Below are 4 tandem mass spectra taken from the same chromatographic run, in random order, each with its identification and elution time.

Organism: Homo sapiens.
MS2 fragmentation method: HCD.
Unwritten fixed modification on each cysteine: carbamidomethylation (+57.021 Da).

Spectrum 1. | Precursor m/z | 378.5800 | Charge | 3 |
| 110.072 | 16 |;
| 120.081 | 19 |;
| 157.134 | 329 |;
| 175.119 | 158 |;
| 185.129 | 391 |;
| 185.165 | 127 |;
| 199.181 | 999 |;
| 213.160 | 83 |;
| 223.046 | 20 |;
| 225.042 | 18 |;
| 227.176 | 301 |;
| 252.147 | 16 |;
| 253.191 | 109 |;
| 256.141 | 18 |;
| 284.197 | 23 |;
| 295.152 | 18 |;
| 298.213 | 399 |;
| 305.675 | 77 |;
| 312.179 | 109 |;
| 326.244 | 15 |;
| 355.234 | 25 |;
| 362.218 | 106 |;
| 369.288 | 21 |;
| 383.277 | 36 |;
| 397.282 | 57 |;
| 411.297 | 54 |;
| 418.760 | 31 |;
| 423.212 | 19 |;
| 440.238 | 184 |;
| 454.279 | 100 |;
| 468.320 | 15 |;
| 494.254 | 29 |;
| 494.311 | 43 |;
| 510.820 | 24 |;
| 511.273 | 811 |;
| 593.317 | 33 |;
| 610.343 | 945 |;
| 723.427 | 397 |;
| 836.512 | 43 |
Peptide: LLALIVAQHR
P(correct): 90%
Labelled peaks:
| 110.072 | 16 | <imm(H)>;
| 120.081 | 19 | <unknown>;
| 157.134 | 329 | <int. LA-CO>;
| 175.119 | 158 | <y1>;
| 185.129 | 391 | <int. LA>;
| 185.165 | 127 | <int. IV-CO>;
| 199.181 | 999 | <a2>;
| 213.160 | 83 | <int. IV>;
| 223.046 | 20 | <unknown>;
| 225.042 | 18 | <unknown>;
| 227.176 | 301 | <b2>;
| 252.147 | 16 | <unknown>;
| 253.191 | 109 | <unknown>;
| 256.141 | 18 | <y4^2+>;
| 284.197 | 23 | <int. IVA>;
| 295.152 | 18 | <y2-NH3>;
| 298.213 | 399 | <b3>;
| 305.675 | 77 | <y5^2+>;
| 312.179 | 109 | <y2>;
| 326.244 | 15 | <int. LIV>;
| 355.234 | 25 | <unknown>;
| 362.218 | 106 | <y6^2+>;
| 369.288 | 21 | <unknown>;
| 383.277 | 36 | <unknown>;
| 397.282 | 57 | <int. ALIV>;
| 411.297 | 54 | <b4>;
| 418.760 | 31 | <y7^2+>;
| 423.212 | 19 | <y3-NH3>;
| 440.238 | 184 | <y3>;
| 454.279 | 100 | <y8^2+>;
| 468.320 | 15 | <unknown>;
| 494.254 | 29 | <unknown>;
| 494.311 | 43 | <unknown>;
| 510.820 | 24 | <y9^2+>;
| 511.273 | 811 | <y4>;
| 593.317 | 33 | <y5-NH3>;
| 610.343 | 945 | <y5>;
| 723.427 | 397 | <y6>;
| 836.512 | 43 | <y7>
RT (min): 39.8

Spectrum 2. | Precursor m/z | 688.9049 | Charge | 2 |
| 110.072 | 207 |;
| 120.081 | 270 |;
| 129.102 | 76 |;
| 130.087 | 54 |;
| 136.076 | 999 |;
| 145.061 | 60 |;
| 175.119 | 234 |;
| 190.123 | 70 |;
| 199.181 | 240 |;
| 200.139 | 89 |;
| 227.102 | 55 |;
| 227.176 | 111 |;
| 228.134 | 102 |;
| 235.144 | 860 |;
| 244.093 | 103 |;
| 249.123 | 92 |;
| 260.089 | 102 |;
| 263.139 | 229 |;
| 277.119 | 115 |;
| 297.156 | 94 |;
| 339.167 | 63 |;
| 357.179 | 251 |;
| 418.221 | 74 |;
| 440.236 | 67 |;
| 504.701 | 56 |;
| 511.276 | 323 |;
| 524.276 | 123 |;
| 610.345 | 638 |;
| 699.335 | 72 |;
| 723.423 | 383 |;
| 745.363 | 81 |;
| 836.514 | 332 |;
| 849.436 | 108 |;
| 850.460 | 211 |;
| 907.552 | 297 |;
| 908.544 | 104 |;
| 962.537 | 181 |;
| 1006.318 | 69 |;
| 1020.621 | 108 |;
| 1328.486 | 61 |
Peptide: QDLLALIVAQHR
P(correct): 99%
Labelled peaks:
| 110.072 | 207 | <imm(H)>;
| 120.081 | 270 | <unknown>;
| 129.102 | 76 | <unknown>;
| 130.087 | 54 | <unknown>;
| 136.076 | 999 | <unknown>;
| 145.061 | 60 | <unknown>;
| 175.119 | 234 | <y1>;
| 190.123 | 70 | <unknown>;
| 199.181 | 240 | <int. LL-CO>;
| 200.139 | 89 | <unknown>;
| 227.102 | 55 | <unknown>;
| 227.176 | 111 | <int. LL>;
| 228.134 | 102 | <unknown>;
| 235.144 | 860 | <unknown>;
| 244.093 | 103 | <b2>;
| 249.123 | 92 | <unknown>;
| 260.089 | 102 | <unknown>;
| 263.139 | 229 | <unknown>;
| 277.119 | 115 | <unknown>;
| 297.156 | 94 | <unknown>;
| 339.167 | 63 | <b3-H2O>;
| 357.179 | 251 | <b3>;
| 418.221 | 74 | <unknown>;
| 440.236 | 67 | <y3>;
| 504.701 | 56 | <unknown>;
| 511.276 | 323 | <y4>;
| 524.276 | 123 | <b5-NH3>;
| 610.345 | 638 | <y5>;
| 699.335 | 72 | <unknown>;
| 723.423 | 383 | <y6>;
| 745.363 | 81 | <unknown>;
| 836.514 | 332 | <y7>;
| 849.436 | 108 | <unknown>;
| 850.460 | 211 | <unknown>;
| 907.552 | 297 | <y8>;
| 908.544 | 104 | <unknown>;
| 962.537 | 181 | <unknown>;
| 1006.318 | 69 | <unknown>;
| 1020.621 | 108 | <y9>;
| 1328.486 | 61 | <unknown>
RT (min): 49.3

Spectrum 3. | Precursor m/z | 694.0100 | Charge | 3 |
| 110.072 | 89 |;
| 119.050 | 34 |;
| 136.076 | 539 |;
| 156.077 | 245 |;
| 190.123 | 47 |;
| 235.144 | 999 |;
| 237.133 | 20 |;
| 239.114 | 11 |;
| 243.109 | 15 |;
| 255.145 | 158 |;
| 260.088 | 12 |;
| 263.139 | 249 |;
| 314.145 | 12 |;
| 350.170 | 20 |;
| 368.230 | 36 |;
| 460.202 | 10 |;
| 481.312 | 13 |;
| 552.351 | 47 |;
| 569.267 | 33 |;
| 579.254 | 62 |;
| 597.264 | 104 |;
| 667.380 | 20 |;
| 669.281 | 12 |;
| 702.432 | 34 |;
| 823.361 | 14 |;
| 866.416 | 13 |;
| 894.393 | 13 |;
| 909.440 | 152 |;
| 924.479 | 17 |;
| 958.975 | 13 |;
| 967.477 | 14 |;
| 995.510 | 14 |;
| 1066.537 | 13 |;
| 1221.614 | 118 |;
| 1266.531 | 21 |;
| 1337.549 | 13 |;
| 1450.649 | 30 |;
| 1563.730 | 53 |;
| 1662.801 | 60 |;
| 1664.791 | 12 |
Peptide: YVSGDVTHPQ[Deamidated]AGAEDALIVH
P(correct): 90%
Labelled peaks:
| 110.072 | 89 | <imm(H)>;
| 119.050 | 34 | <unknown>;
| 136.076 | 539 | <imm(Y)>;
| 156.077 | 245 | <y1>;
| 190.123 | 47 | <unknown>;
| 235.144 | 999 | <a2>;
| 237.133 | 20 | <y2-H2O>;
| 239.114 | 11 | <int. TH>;
| 243.109 | 15 | <unknown>;
| 255.145 | 158 | <y2>;
| 260.088 | 12 | <int. SGD>;
| 263.139 | 249 | <b2>;
| 314.145 | 12 | <unknown>;
| 350.170 | 20 | <b3>;
| 368.230 | 36 | <y3>;
| 460.202 | 10 | <unknown>;
| 481.312 | 13 | <y4>;
| 552.351 | 47 | <y5>;
| 569.267 | 33 | <unknown>;
| 579.254 | 62 | <unknown>;
| 597.264 | 104 | <unknown>;
| 667.380 | 20 | <y6>;
| 669.281 | 12 | <unknown>;
| 702.432 | 34 | <unknown>;
| 823.361 | 14 | <unknown>;
| 866.416 | 13 | <unknown>;
| 894.393 | 13 | <unknown>;
| 909.440 | 152 | <y18^2+>;
| 924.479 | 17 | <y9>;
| 958.975 | 13 | <y19^2+>;
| 967.477 | 14 | <unknown>;
| 995.510 | 14 | <y10>;
| 1066.537 | 13 | <unknown>;
| 1221.614 | 118 | <y12>;
| 1266.531 | 21 | <unknown>;
| 1337.549 | 13 | <unknown>;
| 1450.649 | 30 | <unknown>;
| 1563.730 | 53 | <unknown>;
| 1662.801 | 60 | <unknown>;
| 1664.791 | 12 | <unknown>
RT (min): 38.8

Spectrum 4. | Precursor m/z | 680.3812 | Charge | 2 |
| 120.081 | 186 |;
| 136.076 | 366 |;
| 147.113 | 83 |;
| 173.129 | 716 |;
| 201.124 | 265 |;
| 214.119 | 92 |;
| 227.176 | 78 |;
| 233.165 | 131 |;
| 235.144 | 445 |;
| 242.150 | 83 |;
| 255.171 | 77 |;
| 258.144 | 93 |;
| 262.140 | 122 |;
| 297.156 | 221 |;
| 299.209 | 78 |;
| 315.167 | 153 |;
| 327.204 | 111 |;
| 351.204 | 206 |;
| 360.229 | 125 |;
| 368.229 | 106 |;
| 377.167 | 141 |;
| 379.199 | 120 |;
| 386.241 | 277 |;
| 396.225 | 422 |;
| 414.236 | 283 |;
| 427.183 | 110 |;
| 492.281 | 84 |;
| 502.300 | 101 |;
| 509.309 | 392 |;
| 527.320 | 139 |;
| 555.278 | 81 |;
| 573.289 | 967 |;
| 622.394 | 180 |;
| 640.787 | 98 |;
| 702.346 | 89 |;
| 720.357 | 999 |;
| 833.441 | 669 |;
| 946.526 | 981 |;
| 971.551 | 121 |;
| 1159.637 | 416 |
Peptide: SLGGVLLFPVDDK
P(correct): 99%
Labelled peaks:
| 120.081 | 186 | <imm(F)>;
| 136.076 | 366 | <unknown>;
| 147.113 | 83 | <y1>;
| 173.129 | 716 | <a2>;
| 201.124 | 265 | <b2>;
| 214.119 | 92 | <int. GGV>;
| 227.176 | 78 | <int. LL>;
| 233.165 | 131 | <unknown>;
| 235.144 | 445 | <unknown>;
| 242.150 | 83 | <unknown>;
| 255.171 | 77 | <unknown>;
| 258.144 | 93 | <b3>;
| 262.140 | 122 | <y2>;
| 297.156 | 221 | <b4-H2O>;
| 299.209 | 78 | <unknown>;
| 315.167 | 153 | <b4>;
| 327.204 | 111 | <int. LGGV>;
| 351.204 | 206 | <unknown>;
| 360.229 | 125 | <unknown>;
| 368.229 | 106 | <unknown>;
| 377.167 | 141 | <y3>;
| 379.199 | 120 | <unknown>;
| 386.241 | 277 | <a5>;
| 396.225 | 422 | <b5-H2O>;
| 414.236 | 283 | <b5>;
| 427.183 | 110 | <int. PVDD>;
| 492.281 | 84 | <unknown>;
| 502.300 | 101 | <unknown>;
| 509.309 | 392 | <b6-H2O>;
| 527.320 | 139 | <b6>;
| 555.278 | 81 | <y5-H2O>;
| 573.289 | 967 | <y5>;
| 622.394 | 180 | <b7-H2O>;
| 640.787 | 98 | <unknown>;
| 702.346 | 89 | <y6-H2O>;
| 720.357 | 999 | <y6>;
| 833.441 | 669 | <y7>;
| 946.526 | 981 | <y8>;
| 971.551 | 121 | <unknown>;
| 1159.637 | 416 | <y11>
RT (min): 51.8